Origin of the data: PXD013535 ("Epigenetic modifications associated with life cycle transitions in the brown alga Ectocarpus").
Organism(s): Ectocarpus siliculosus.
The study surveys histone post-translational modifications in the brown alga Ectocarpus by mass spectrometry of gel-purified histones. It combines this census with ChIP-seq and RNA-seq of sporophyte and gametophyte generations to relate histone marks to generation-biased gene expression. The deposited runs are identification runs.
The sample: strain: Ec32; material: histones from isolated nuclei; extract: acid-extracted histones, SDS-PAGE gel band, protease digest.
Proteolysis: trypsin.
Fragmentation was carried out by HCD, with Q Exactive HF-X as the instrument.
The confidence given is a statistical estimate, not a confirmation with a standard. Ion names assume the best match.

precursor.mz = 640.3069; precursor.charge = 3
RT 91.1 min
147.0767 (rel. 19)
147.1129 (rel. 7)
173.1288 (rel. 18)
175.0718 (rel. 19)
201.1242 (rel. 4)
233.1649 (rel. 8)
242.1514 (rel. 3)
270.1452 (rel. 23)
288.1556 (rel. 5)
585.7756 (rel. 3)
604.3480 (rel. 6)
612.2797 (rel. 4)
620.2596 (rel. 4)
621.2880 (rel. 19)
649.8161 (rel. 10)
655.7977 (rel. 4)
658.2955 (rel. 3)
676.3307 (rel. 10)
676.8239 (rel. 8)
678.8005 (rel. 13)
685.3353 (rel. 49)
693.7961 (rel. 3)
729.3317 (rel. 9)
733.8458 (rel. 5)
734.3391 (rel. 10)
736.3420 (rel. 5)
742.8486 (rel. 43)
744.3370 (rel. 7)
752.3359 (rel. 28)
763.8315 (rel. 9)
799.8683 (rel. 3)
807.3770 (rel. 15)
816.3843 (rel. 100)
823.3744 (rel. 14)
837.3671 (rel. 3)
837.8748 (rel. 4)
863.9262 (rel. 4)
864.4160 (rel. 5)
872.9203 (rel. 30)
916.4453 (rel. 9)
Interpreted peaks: no ion series assigned
Sequences that fit: no reliable match